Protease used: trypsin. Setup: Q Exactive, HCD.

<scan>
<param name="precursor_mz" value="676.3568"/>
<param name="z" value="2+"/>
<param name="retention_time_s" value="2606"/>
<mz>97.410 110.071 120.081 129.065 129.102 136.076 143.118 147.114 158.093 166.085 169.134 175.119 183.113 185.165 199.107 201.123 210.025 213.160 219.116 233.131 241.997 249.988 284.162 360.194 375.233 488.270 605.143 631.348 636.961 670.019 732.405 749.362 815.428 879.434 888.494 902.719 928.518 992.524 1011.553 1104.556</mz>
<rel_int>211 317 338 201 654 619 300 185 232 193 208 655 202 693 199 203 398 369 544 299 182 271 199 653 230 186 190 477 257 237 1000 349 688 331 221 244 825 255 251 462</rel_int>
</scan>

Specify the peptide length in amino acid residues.
A total of 12 residues.

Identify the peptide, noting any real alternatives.
  LVM(+15.99)LM(+15.99)TGAQSIR (prob. 99%)

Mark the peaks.
  158.09 y1-NH3
  175.12 y1
  185.17 a2
  213.16 b2
  360.19 b3
  375.23 y3
  631.35 y6
  732.41 y7
  879.43 y8
  928.52 y9-CH4SO
  992.52 y9

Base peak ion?
That's y7 at m/z 732.405, in other words the last 7 residues (TGAQSIR), charge 1+.

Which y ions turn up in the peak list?
y1, y3, y6, y7, y8 and y9.